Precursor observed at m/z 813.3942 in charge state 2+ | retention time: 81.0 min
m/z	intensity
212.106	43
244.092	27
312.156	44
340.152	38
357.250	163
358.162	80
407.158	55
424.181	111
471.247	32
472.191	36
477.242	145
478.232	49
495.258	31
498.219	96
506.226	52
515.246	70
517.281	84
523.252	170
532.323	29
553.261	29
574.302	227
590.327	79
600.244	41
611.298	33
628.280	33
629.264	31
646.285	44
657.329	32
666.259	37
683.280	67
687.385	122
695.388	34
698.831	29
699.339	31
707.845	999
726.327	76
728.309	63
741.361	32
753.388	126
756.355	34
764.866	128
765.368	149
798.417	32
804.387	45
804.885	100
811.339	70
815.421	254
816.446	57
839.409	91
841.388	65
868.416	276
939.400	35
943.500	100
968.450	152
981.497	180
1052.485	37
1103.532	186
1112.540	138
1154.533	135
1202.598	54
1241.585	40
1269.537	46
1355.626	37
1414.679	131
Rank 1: PNPDVC[+57.0215]QQLGC[+57.0215]PLK (very strong)
Calculated monoisotopic mass: 1624.7701 Da
Bonds covered: 10 of 13
Termini: one end was not made by the enzyme
Residues whose order the peaks leave open: P3-D4, P12-K14
Fragment annotation:
m/z 212.11: b2
m/z 312.16: int(PDV)
m/z 357.25: y3
m/z 407.16: b4-NH3
m/z 424.18: b4
m/z 495.26: a5
m/z 506.23: b5-NH3
m/z 517.28: y4
m/z 523.25: b5
m/z 574.30: y5
m/z 600.24: int(PDVC[+57.0215]Q)
m/z 666.26: b6-NH3
m/z 683.28: b6
m/z 687.39: y6
m/z 698.83: y12-H2O(2+)
m/z 699.34: y12-NH3(2+)
m/z 707.85: y12(2+)
m/z 756.36: y13-NH3(2+)
m/z 764.87: y13(2+)
m/z 765.37: y13(2+) M+1
m/z 798.42: y7-NH3
m/z 804.39: prec-H2O(2+)
m/z 804.89: prec-NH3(2+)
m/z 811.34: b7
m/z 939.40: b8
m/z 943.50: y8
m/z 1052.49: b9
m/z 1103.53: y9
m/z 1202.60: y10
m/z 1269.54: b11
m/z 1414.68: y12

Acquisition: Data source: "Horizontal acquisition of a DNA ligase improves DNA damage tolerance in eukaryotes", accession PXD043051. The sample derives from Adineta vaga. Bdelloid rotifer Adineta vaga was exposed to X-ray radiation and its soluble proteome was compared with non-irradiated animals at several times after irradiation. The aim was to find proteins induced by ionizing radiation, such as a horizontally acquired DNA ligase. The sample: material: whole animal soluble protein extract. Digested with trypsin. Data acquired on timsTOF Pro.